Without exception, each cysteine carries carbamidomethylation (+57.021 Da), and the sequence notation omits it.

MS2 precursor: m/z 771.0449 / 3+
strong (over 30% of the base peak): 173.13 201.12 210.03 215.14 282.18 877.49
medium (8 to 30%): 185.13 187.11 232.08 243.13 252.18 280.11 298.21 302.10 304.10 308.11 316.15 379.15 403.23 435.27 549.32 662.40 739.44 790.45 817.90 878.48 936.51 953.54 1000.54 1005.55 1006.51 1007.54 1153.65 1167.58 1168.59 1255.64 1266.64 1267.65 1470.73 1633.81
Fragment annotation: a2 173.13, y1 185.13, internal SV 187.11, b2 201.12, internal AC 232.08, internal CF-CO 280.11, b3-H2O 282.18, y2 298.21, internal CF 308.11, internal ACF 379.15, y3 435.27, y4 549.32, y5 662.40, y6 790.45, y7 877.49, y8 1005.55, y9 1168.59, y10 1255.64, y13 1470.73, y14 1633.81
Best hit: LSVACFYGGTSYQSQINHIR(+10.01) [0.99]
Mods: a heavy SILAC label on R20; Precursor mass error: +1.6 ppm; Species: Homo sapiens; Precursor neutral mass: 2310.113 Da

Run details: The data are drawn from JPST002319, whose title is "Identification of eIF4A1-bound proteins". The sample was prepared from Homo sapiens. The sample: strain: HEK293; material: cells; extract: streptavidin pulldown; silac mix: light naive cells vs heavy SBP-tagged eIF4A1-expressing cells. Protease used: trypsin. Instrument of acquisition: Q Exactive.